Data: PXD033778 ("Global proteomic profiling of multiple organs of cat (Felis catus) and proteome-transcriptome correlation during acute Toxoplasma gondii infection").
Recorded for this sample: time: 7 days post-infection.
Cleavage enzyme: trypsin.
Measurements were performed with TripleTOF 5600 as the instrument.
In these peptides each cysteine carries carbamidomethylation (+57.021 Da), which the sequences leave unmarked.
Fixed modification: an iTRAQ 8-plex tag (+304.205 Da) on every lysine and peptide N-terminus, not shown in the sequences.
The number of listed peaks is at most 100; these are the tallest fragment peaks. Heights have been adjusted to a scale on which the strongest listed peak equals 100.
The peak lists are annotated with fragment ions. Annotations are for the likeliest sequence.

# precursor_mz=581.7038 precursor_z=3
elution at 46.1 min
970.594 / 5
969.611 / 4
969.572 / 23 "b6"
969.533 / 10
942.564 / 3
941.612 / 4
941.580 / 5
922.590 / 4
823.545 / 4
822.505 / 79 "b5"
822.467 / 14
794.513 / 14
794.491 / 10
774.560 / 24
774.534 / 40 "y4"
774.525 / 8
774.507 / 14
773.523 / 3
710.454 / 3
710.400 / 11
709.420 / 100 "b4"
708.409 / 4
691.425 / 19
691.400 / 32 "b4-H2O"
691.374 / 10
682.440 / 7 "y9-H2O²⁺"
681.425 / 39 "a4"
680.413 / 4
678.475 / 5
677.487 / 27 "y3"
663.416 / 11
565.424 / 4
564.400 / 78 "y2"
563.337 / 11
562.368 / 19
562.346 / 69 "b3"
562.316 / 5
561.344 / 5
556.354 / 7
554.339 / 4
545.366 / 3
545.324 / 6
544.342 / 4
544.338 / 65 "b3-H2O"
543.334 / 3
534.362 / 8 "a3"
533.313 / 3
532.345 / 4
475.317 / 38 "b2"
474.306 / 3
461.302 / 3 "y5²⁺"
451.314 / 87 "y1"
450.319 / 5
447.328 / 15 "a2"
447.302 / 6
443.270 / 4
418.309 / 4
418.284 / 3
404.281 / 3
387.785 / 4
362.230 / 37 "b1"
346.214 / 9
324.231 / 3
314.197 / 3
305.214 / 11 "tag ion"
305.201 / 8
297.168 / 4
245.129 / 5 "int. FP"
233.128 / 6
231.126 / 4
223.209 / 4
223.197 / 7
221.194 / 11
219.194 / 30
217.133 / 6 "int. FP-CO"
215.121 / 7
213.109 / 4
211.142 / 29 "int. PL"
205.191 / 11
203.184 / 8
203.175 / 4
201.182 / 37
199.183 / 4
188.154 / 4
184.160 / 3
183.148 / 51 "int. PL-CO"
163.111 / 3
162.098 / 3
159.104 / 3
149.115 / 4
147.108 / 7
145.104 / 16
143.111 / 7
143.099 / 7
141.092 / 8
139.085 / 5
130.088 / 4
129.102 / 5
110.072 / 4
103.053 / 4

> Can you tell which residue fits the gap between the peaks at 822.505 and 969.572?
Gap 147.067: phenylalanine (F), residue mass 147.068.

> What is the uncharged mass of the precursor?
M = (m/z − 1.00728) × 3 = 1742.090 Da.

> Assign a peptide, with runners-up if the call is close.
1. GLSFLFPLLK (very strong)

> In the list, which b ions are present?
b1, b2, b3, b4, b5 and b6.